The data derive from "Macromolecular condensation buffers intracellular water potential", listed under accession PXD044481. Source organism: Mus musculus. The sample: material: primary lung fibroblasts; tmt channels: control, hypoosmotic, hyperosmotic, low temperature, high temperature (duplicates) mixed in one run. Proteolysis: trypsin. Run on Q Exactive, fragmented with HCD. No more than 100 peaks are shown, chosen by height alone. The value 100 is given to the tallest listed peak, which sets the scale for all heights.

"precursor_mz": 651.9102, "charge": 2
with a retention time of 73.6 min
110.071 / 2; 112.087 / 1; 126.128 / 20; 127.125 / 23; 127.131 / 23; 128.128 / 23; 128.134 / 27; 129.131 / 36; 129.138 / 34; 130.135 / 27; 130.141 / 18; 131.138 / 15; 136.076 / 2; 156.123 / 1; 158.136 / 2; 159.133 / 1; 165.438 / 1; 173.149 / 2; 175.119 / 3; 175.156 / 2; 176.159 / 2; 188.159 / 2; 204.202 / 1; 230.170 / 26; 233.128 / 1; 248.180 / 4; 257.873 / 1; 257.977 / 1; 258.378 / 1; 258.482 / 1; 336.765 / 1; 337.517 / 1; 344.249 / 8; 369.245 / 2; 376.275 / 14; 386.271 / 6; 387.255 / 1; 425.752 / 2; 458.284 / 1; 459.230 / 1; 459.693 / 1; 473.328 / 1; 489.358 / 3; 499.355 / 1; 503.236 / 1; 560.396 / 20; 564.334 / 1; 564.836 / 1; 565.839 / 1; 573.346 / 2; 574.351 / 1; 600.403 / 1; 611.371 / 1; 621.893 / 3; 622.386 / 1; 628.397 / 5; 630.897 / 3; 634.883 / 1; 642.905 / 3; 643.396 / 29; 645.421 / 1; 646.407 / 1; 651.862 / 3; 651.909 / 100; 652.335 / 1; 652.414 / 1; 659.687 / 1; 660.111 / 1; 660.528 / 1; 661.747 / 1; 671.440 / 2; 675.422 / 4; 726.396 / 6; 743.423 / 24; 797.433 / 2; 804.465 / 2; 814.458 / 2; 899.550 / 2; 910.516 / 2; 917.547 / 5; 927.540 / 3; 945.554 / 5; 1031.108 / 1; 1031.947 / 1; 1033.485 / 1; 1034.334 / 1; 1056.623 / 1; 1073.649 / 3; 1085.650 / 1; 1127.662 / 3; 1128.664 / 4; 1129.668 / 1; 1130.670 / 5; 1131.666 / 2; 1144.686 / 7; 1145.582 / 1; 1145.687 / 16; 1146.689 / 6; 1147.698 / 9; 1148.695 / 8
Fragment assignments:
376.275  y1 +K[TMT6plex]
489.358  y2 +L
560.396  y3 +A
675.422  y4 +D
804.465  y5 +E
917.547  y6 +L
386.271  b1 +[TMT6plex]-R
499.355  b2 +L
628.397  b3 +E
743.423  b4 +D
814.458  b5 +A
927.540  b6 +L
611.371  b3-NH3
726.396  b4-NH3
797.433  b5-NH3
910.516  b6-NH3
600.403  a3
899.550  a6
642.905  prec-H2O(2+)
643.396  prec-NH3(2+)
651.909  prec(2+)
112.087  imm R-NH3
230.170  whole tag
126.128  reporter ion
127.125  reporter ion
127.131  reporter ion
128.128  reporter ion
128.134  reporter ion
129.131  reporter ion
129.138  reporter ion
130.135  reporter ion
130.141  reporter ion
131.138  reporter ion
652.414  prec(2+) iso1
Peptide: [TMT6plex]-RLEDALK[TMT6plex]
Certainty: 99%
Theoretical neutral mass: 1301.8073 Da
Explained intensity: 76%
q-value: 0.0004
Protein's organism: Mus musculus
Order taken from the database: none